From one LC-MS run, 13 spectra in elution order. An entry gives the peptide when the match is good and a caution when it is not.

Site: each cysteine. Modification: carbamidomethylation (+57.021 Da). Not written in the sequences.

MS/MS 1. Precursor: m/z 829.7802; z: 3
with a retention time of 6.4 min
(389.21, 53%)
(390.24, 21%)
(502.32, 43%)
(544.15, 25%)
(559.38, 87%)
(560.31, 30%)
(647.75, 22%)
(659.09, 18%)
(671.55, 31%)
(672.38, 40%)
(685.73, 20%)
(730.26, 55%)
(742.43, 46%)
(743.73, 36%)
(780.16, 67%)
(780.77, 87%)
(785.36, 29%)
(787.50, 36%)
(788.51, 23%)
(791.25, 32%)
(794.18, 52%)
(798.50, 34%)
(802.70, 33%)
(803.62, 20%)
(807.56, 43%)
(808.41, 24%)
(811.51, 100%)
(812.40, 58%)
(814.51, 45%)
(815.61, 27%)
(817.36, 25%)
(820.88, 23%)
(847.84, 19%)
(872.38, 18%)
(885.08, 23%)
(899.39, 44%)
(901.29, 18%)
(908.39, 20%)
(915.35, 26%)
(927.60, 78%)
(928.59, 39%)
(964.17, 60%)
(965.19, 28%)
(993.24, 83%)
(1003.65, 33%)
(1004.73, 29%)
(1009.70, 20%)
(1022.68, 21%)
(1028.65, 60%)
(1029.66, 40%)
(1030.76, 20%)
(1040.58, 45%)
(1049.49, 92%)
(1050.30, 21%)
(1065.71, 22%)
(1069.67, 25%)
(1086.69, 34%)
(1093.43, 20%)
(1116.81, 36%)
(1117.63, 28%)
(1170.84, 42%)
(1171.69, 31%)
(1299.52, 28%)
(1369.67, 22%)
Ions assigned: no ion series assigned
Peptide: no reliable match
Neutral mass: 2486.319 Da

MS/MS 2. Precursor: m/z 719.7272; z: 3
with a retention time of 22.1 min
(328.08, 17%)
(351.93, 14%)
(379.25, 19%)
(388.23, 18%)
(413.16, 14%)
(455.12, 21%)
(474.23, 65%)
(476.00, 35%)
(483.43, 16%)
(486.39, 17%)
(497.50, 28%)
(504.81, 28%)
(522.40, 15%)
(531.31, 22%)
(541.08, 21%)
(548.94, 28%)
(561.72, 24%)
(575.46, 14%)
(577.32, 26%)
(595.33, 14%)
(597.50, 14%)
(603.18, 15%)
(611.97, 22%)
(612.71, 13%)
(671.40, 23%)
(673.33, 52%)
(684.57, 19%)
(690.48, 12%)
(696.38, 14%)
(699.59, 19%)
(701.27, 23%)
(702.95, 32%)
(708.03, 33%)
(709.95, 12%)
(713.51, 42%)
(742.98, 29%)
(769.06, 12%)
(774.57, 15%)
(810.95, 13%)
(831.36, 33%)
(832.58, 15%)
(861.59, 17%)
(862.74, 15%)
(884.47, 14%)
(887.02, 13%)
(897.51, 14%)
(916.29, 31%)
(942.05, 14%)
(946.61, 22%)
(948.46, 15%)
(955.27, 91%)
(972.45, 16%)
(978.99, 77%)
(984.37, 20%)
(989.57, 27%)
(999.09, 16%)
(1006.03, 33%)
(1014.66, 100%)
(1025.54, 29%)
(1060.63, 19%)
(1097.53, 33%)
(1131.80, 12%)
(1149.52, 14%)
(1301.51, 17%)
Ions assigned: no ion series assigned
Peptide: unknown
Neutral mass: 2156.160 Da

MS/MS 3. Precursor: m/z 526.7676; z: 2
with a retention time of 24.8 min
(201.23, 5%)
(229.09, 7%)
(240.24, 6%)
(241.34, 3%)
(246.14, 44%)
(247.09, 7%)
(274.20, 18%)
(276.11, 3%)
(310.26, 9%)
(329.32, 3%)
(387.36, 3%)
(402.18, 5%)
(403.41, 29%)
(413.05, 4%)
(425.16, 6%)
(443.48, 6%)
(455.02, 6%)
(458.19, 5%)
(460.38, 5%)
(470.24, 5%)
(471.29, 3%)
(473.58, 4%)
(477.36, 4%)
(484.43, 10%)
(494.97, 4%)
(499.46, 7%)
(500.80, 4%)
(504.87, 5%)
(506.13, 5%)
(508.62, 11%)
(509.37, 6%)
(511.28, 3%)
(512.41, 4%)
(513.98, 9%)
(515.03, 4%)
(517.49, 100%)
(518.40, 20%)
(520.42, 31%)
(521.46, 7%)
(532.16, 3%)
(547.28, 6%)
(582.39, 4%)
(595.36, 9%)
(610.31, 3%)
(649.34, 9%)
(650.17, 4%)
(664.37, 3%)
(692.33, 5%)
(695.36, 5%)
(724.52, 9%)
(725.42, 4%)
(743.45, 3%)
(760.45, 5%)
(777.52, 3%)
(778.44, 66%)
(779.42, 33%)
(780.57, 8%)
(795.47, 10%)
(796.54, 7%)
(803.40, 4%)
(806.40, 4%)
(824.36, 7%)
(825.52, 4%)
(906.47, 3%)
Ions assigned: 517.49 p-H2O++; 778.44 y7-NH3; 779.42 y7-NH3 isotope; 795.47 y7; 724.52 y6; 310.26 y2; 595.36 y5; 240.24 b3-H2O; 743.45 b8; 329.32 b4; 777.52 y7-H2O; 906.47 b9; 610.31 b7-H2O
Peptide: GSIAEGIDYK
Estimated confidence: fairly confident, 95%
Calculated monoisotopic mass: 1051.5186 Da | Precursor mass error: +2.0 ppm | Share of listed intensity explained: 40% | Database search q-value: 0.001 | Neutral mass: 1051.521 Da

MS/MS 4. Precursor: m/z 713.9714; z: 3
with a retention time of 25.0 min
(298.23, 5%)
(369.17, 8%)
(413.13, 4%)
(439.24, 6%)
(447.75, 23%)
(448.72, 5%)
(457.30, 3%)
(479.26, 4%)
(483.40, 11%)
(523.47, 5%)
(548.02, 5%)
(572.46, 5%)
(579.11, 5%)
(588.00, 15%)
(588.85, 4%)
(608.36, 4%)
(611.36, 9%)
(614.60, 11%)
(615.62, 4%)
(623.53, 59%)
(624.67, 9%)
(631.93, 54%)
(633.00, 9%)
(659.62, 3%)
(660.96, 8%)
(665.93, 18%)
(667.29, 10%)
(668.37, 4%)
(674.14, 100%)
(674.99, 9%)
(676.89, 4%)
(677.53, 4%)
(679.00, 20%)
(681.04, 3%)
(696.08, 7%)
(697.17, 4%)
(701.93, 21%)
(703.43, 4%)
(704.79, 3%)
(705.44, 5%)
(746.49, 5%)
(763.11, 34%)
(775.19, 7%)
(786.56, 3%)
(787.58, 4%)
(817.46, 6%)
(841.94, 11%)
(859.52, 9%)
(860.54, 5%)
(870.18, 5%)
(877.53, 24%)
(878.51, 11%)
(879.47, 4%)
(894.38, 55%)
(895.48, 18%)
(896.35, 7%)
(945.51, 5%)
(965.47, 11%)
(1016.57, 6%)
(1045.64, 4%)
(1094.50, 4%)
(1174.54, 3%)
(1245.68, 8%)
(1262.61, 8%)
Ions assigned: 623.53 b13++; 894.38 y8; 631.93 y12++; 877.53 b9; 447.75 y8++; 895.48 y8 isotope; 588.00 b12++; 878.51 b9 isotope; 965.47 y9; 483.40 y9++; 614.60 b13-H2O++; 667.29 y13++; 859.52 b9-H2O; 1262.61 y12; 1245.68 b13; 860.54 b9-H2O isotope; 548.02 y10++; 746.49 y15++; 523.47 b11++; 479.26 y4; 1094.50 y10; 1045.64 b11; 786.56 b16-H2O++; 1174.54 b12
Peptide: QVMASMSAAPAEAPSCACGDK isolated at M+1
Estimated confidence: fairly confident, 90%
Calculated monoisotopic mass: 2137.8901 Da | Share of listed intensity explained: 49% | Neutral mass: 2138.892 Da (M+1 peak)

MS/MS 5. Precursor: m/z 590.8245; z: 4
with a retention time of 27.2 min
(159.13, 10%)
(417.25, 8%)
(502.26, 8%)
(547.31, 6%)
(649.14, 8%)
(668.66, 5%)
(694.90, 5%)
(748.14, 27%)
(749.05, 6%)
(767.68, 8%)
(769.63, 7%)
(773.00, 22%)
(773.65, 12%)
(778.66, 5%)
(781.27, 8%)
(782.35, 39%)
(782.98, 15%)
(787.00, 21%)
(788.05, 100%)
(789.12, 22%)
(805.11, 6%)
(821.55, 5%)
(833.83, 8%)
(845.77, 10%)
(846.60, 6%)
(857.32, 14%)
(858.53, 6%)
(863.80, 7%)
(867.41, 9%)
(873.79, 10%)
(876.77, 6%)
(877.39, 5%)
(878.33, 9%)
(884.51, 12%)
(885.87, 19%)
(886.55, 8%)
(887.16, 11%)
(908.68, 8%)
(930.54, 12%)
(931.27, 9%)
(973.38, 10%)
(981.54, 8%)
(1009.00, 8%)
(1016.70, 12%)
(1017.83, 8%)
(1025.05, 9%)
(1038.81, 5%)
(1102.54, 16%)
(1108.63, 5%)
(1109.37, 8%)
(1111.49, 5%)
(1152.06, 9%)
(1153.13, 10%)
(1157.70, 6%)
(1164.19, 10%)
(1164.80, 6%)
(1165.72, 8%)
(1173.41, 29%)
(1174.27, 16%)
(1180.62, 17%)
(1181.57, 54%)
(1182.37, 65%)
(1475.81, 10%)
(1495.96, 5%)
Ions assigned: no ion series assigned
Peptide: no peptide assigned
Neutral mass: 2359.269 Da

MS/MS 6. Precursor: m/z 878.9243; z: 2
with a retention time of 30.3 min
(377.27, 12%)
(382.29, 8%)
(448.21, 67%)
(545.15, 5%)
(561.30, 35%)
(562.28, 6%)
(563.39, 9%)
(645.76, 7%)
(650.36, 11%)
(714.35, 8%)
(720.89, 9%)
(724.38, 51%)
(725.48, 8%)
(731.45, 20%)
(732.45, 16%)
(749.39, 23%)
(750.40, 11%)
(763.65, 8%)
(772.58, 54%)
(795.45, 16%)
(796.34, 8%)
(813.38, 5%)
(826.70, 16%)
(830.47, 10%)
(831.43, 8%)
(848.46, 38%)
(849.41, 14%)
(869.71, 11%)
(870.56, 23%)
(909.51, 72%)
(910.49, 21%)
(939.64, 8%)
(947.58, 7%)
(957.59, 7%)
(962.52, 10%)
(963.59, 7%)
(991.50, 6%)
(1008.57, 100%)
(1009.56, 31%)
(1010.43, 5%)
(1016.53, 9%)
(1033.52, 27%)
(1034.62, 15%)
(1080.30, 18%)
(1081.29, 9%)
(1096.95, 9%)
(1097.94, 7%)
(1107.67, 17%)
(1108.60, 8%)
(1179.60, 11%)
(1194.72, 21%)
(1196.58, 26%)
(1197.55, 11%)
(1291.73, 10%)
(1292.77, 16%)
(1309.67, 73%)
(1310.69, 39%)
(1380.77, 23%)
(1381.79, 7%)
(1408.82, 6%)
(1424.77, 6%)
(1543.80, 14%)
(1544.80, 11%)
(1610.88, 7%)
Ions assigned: no ion series assigned
Peptide: unassigned
Neutral mass: 1755.834 Da

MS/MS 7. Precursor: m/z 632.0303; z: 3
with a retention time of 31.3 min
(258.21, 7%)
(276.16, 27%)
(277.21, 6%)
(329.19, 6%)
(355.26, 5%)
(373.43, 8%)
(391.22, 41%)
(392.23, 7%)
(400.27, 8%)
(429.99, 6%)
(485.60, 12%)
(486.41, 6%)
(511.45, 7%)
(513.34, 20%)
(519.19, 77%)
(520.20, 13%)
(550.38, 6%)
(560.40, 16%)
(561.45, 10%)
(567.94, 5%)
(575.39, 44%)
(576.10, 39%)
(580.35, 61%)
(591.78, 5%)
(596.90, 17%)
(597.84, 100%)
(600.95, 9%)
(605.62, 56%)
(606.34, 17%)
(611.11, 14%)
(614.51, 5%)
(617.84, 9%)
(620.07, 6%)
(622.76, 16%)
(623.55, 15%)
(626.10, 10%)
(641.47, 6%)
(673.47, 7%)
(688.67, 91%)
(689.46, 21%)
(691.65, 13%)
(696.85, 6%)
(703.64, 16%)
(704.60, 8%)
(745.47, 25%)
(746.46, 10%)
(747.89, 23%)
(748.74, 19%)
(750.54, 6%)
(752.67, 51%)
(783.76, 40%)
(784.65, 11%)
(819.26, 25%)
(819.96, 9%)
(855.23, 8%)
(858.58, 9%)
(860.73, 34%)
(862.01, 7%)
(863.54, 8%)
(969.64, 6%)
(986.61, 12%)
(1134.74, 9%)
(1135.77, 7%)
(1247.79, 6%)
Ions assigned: no ion series assigned
Peptide: no confident match
Neutral mass: 1893.069 Da

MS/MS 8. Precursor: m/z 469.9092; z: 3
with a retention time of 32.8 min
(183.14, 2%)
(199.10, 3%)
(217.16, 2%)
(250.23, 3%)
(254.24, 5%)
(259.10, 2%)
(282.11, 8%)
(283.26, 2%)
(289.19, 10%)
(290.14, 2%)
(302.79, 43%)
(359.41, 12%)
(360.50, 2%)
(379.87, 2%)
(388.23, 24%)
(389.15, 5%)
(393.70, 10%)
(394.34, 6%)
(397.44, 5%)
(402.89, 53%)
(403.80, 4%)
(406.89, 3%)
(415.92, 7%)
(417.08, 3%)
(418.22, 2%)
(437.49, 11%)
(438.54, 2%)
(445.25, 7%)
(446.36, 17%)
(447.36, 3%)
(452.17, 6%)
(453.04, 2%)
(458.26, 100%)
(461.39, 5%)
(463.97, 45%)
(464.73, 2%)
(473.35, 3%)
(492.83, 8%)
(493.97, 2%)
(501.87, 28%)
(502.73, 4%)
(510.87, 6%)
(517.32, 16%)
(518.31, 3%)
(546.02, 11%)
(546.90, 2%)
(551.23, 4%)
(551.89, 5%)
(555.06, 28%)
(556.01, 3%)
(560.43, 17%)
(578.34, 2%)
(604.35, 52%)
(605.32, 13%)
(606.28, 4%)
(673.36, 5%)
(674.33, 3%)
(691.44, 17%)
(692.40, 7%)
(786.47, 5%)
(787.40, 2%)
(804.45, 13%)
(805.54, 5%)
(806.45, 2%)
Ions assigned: 402.89 b7++; 604.35 y5; 463.97 p-H2O+++; 302.79 y5++; 555.06 y9++; 501.87 b9-H2O++; 388.23 y3; 446.36 b8++; 691.44 b6; 560.43 b10++; 517.32 y4; 804.45 b7; 605.32 y5 isotope; 359.41 y6++; 437.49 b8-H2O++; 546.02 y9-H2O++; 289.19 y2; 393.70 b7-H2O++; 282.11 b3-H2O; 415.92 y7++; 445.25 b4-H2O; 692.40 b6 isotope; 510.87 b9++; 786.47 b7-H2O; 673.36 b6-H2O; 389.15 y3 isotope; 805.54 b7 isotope; 473.35 y8++; 518.31 y4 isotope; 578.34 b5; 787.40 b7-H2O isotope
Peptide: EAVYDLLSEVNR
Estimated confidence: confident, 99%
Calculated monoisotopic mass: 1406.7042 Da | Precursor mass error: +1.1 ppm | Share of listed intensity explained: 70% | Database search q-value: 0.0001 | Neutral mass: 1406.706 Da

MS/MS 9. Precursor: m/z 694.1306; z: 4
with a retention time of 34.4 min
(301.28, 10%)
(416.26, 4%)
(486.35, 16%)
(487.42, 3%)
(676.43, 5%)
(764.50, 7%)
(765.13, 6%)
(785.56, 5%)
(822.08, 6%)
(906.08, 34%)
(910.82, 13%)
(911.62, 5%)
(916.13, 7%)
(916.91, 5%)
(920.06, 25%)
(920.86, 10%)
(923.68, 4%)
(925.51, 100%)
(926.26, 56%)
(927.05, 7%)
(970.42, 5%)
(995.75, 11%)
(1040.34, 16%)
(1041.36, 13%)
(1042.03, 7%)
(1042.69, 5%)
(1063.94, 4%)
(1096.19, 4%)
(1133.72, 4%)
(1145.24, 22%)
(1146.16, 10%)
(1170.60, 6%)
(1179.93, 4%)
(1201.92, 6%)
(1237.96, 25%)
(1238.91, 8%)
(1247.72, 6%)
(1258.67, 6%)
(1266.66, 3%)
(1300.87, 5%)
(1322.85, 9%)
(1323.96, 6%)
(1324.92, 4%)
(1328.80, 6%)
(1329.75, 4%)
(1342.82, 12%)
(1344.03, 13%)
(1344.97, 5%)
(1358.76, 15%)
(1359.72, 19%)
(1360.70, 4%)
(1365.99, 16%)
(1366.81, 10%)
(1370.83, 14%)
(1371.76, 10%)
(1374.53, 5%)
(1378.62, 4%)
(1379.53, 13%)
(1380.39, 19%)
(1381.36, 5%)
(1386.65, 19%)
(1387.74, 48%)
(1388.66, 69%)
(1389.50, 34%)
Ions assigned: no ion series assigned
Peptide: unidentified
Neutral mass: 2772.493 Da

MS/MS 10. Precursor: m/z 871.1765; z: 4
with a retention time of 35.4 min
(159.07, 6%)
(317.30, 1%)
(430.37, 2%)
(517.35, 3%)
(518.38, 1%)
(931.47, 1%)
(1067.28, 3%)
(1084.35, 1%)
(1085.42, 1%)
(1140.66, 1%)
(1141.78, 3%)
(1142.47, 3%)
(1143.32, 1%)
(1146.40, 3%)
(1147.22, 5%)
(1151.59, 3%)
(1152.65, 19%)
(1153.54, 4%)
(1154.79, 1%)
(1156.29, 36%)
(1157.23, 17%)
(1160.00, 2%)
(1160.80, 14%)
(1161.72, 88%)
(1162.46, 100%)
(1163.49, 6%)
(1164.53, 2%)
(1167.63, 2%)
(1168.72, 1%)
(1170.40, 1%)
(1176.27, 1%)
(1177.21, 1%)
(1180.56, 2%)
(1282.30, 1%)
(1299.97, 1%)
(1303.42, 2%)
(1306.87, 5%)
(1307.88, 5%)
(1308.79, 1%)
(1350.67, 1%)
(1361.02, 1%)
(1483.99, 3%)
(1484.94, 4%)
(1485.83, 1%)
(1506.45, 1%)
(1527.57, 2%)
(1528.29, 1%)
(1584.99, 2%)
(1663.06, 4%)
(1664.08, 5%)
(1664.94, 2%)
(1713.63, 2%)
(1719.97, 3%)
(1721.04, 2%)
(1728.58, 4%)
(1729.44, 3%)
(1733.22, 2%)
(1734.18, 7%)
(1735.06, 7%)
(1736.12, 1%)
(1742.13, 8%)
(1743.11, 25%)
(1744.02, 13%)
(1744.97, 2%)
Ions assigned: no ion series assigned
Peptide: unknown
Neutral mass: 3480.677 Da

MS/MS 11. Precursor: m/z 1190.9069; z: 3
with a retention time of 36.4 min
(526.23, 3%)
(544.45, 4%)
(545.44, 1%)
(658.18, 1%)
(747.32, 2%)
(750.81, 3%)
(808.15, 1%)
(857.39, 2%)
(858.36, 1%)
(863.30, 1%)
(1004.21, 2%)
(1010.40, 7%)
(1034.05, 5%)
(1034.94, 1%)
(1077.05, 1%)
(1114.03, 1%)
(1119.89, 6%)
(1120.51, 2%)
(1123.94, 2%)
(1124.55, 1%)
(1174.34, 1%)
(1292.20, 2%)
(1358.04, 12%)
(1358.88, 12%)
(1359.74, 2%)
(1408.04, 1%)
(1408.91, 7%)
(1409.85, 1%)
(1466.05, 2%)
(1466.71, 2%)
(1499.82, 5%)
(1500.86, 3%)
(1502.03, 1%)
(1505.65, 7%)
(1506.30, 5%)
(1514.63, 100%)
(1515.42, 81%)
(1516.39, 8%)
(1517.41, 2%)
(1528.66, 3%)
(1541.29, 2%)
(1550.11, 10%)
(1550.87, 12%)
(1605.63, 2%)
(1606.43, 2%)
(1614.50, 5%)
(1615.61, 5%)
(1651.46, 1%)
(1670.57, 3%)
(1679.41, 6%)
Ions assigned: no ion series assigned
Peptide: not identified
Neutral mass: 3569.699 Da

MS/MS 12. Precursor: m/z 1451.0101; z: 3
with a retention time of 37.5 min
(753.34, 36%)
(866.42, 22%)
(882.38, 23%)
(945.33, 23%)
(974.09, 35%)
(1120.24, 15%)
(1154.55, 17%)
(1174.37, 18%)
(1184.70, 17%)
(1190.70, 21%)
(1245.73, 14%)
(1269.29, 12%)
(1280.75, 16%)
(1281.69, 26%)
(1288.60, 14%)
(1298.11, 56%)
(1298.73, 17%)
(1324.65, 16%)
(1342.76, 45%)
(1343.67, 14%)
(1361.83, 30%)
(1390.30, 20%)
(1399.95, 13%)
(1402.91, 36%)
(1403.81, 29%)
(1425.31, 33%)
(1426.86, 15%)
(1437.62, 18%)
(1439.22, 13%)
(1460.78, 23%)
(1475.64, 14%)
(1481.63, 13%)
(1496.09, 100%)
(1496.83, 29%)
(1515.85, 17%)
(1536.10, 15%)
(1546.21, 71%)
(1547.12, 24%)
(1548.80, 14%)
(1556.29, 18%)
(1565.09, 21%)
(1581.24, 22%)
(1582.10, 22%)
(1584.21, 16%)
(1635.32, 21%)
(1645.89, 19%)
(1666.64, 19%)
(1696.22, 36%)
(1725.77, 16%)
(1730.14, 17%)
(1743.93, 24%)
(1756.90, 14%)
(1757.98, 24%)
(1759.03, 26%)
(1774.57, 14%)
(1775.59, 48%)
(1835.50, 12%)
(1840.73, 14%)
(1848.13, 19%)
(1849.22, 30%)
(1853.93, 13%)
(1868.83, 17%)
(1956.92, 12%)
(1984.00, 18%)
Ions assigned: no ion series assigned
Peptide: unassigned
Neutral mass: 4350.008 Da

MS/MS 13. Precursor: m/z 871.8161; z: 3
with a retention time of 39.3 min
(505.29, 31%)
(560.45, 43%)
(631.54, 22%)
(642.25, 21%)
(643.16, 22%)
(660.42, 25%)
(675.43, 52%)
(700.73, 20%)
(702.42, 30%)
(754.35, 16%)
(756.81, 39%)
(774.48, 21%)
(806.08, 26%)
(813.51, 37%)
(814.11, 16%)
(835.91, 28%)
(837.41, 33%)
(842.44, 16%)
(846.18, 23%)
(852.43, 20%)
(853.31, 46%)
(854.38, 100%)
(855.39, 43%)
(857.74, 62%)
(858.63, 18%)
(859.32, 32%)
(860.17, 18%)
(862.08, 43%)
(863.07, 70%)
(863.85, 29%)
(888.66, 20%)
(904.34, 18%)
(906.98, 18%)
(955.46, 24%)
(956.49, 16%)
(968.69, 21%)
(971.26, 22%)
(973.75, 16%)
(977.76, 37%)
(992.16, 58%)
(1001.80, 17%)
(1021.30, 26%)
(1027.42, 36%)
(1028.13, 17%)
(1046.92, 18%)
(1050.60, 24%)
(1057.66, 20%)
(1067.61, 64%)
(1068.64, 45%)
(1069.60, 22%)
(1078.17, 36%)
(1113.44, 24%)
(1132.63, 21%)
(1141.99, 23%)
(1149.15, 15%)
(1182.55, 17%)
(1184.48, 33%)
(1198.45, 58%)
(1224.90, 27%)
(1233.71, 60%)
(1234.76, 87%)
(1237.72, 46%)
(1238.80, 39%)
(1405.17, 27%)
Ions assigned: no ion series assigned
Peptide: unknown
Neutral mass: 2612.426 Da

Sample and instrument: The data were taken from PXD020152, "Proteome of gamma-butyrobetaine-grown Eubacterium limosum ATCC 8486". Biological source: Eubacterium limosum. The sample: strain: ATCC 8486; genome: CP019962.1; material: cells; treatment: gamma-butyrobetaine as growth substrate; dose: 50 mM; medium: defined anaerobic low salt medium. Proteins were digested with trypsin. Acquired on Orbitrap Fusion. Expect fragment mass errors of up to 0.5 m/z.